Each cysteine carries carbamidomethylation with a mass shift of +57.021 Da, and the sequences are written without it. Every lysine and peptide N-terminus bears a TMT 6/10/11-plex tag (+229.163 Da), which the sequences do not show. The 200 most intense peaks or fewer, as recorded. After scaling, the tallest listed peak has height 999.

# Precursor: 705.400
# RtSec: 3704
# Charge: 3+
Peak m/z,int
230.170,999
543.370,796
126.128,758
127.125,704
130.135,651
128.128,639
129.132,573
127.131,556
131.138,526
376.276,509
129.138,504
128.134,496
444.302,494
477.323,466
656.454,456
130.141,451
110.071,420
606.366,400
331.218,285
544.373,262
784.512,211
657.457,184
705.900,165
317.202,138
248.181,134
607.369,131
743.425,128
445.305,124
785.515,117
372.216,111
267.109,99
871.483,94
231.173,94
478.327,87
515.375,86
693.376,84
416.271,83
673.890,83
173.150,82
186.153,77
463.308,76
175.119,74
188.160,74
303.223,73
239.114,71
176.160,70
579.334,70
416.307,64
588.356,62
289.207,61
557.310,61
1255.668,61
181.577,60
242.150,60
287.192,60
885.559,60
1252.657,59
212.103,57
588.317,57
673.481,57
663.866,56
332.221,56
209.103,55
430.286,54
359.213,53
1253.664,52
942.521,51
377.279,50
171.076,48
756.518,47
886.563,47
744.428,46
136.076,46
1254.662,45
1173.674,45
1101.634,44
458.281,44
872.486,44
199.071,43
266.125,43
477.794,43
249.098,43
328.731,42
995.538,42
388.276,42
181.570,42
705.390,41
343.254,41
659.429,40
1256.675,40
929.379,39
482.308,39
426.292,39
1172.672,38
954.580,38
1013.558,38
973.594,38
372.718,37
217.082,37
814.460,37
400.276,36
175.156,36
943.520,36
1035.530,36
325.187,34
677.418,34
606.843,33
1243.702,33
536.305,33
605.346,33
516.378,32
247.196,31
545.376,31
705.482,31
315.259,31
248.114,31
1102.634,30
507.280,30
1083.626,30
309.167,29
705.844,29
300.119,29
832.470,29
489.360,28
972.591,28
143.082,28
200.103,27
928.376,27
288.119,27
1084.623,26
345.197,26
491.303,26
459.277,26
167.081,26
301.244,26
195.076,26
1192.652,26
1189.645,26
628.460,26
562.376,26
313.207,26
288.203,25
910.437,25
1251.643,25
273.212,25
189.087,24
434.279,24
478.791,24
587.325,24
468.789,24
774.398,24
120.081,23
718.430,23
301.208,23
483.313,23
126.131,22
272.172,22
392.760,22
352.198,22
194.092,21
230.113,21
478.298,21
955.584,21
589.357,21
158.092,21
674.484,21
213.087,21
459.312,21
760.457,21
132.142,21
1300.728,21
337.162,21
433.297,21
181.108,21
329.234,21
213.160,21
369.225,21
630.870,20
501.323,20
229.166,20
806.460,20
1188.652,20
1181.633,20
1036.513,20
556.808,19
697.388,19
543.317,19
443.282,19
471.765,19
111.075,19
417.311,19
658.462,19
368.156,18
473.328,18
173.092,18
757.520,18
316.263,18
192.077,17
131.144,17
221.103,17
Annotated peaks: y1 at 376.28, y2 at 477.32, y3 at 606.37, y4 at 743.43, y4 2+ at 372.22, y5 at 814.46, y6 at 871.48, y7 at 942.52, y7 2+ at 471.77, y8 at 1013.56, y8 2+ at 507.28, b1 at 331.22, b2 at 444.30, b3 at 543.37, b4 at 656.45, b5 at 784.51, b6 at 885.56, b7 at 972.59, b8 at 1101.63, b9 at 1172.67, b10 at 1243.70, b11 at 1300.73, y2-H2O at 459.31, y3-H2O at 588.36, y8-H2O at 995.54, b2-H2O at 426.29, b7-H2O at 954.58, b8-H2O at 1083.63, a1 at 303.22, a2 at 416.31, a3 at 515.38, a4 at 628.46, a5 at 756.52, int AA at 143.08, int TS-H2O at 171.08, int AH-CO at 181.11, int TS at 189.09, int SE-H2O at 199.07, int AAG at 200.10, int AH at 209.10, int QT-H2O at 212.10, int LV at 213.16, int SE at 217.08, int QT at 230.11, int HE-CO at 239.11, int LQ at 242.15, int HE-H2O at 249.10, int GAH at 266.13, int HE at 267.11, int SEA at 288.12, int AGAH at 337.16, int HET at 368.16, immonium H at 110.07, intact tag at 230.17, reporter ion at 126.13, reporter ion at 126.13, reporter ion at 127.13, reporter ion at 127.13, reporter ion at 128.13, reporter ion at 128.13, reporter ion at 129.13, reporter ion at 129.14, reporter ion at 130.14, reporter ion at 130.14, reporter ion at 131.14, reporter ion at 131.14, immonium H M+1 at 111.08, reporter ion M+1 at 132.14, intact tag M+1 at 231.17, b1 M+1 at 332.22, y4 2+ M+1 at 372.72, y1 M+1 at 377.28, a2 M+1 at 417.31, b2 M+1 at 445.31, y2 M+1 at 478.33, a3 M+1 at 516.38, b3 M+1 at 544.37, b3 M+2 at 545.38, y3-H2O M+1 at 589.36, y3 M+1 at 607.37, b4 M+1 at 657.46, b4 M+2 at 658.46, y4 M+1 at 744.43, a5 M+1 at 757.52, b5 M+1 at 785.52, y6 M+1 at 872.49, b6 M+1 at 886.56, y7 M+1 at 943.52, b7-H2O M+1 at 955.58, b8-H2O M+1 at 1084.62, b8 M+1 at 1102.63, b9 M+1 at 1173.67
Call: TLVLQTSEAAGAHETK
Reliability: 99%
PTMs: only the fixed ones
Bond coverage: 15 of 15
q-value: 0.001
Protein's organism: Mus musculus
Measured neutral mass: 2113.178 Da
Order taken from the database: none

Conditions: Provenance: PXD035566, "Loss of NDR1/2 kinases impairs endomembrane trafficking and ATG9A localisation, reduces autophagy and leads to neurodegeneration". Taxon: Mus musculus. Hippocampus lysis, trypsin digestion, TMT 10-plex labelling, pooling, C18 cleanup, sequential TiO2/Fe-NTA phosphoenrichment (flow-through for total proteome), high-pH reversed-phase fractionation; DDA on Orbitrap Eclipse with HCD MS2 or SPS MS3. Conditions of this sample: strain: C57BL/6J background; material: hippocampus; time: postnatal day 20; extract: total proteome (phospho-enrichment flow-through), high-pH reversed-phase fraction; tmt mix: 5 control and 5 Ndr1/2 double knockout hippocampi; fraction: high-pH fraction 4. Protease for the digest: trypsin. How were the spectra acquired? On Orbitrap Eclipse, using HCD.